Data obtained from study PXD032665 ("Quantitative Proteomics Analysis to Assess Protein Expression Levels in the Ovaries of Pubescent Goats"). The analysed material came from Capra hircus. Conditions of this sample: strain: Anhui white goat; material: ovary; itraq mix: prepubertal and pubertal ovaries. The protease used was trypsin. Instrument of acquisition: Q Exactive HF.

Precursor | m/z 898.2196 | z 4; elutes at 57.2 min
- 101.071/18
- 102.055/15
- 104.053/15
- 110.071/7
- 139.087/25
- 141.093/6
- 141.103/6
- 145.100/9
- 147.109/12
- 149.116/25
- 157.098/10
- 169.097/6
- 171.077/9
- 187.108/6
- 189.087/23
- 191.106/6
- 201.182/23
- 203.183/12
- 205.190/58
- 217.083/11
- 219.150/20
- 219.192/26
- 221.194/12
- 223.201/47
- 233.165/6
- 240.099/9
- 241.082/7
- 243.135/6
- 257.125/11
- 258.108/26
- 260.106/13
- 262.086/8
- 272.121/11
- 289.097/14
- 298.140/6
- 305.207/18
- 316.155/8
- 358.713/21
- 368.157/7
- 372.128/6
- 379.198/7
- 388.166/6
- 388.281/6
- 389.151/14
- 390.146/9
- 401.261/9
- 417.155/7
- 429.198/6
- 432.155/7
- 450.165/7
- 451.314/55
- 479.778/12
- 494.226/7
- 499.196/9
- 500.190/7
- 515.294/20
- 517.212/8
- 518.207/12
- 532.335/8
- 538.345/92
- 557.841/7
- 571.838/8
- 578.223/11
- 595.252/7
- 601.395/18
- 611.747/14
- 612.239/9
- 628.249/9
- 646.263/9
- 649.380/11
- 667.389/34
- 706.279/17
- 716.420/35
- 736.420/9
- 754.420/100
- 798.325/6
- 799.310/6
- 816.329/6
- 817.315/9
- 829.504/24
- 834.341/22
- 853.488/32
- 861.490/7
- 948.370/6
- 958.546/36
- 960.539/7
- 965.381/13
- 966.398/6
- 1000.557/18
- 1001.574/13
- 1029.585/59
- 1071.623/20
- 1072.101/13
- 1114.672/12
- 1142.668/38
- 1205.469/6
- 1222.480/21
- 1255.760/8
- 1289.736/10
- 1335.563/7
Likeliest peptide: STTC[Carbamidomethyl]QQQMQELLPAK[iTRAQ8plex]DIEALFVSESK[iTRAQ8plex] (high, 99%)
Mods: carbamidomethylation on C4, an iTRAQ 8-plex tag on K15 and an iTRAQ 8-plex tag on K26 | Cleavages seen: 15 of 25 | Order not fixed by the main ion series: S1-T2, T3-C4, Q9-E10, P13-L20
Annotated peaks: [(101.07, "imm. Q"), (102.06, "imm. E"), (104.05, "imm. M"), (171.08, "b2-H2O"), (189.09, "b2"), (272.12, "b3-H2O"), (388.17, "int(QQM)"), (389.15, "int(MQE)"), (390.15, "int(TC[Carbamidomethyl]Q)"), (417.16, "int(C[Carbamidomethyl]QQ)"), (429.20, "int(DIEA)"), (432.16, "b4-H2O"), (450.17, "b4"), (451.31, "y1"), (538.35, "y2"), (578.22, "b5"), (601.40, "int(PAK[iTRAQ8plex])"), (649.38, "y3-H2O"), (667.39, "y3"), (706.28, "b6"), (716.42, "int(PAK[iTRAQ8plex]D)"), (736.42, "y4-H2O"), (754.42, "y4"), (816.33, "b7-H2O"), (817.32, "b7-NH3"), (829.50, "int(PAK[iTRAQ8plex]DI)"), (834.34, "b7"), (853.49, "y5"), (948.37, "b8-NH3"), (958.55, "int(PAK[iTRAQ8plex]DIE)"), (965.38, "b8"), (1000.56, "y6"), (1071.62, "y14++"), (1205.47, "b10-NH3"), (1222.48, "b10"), (1335.56, "b11")]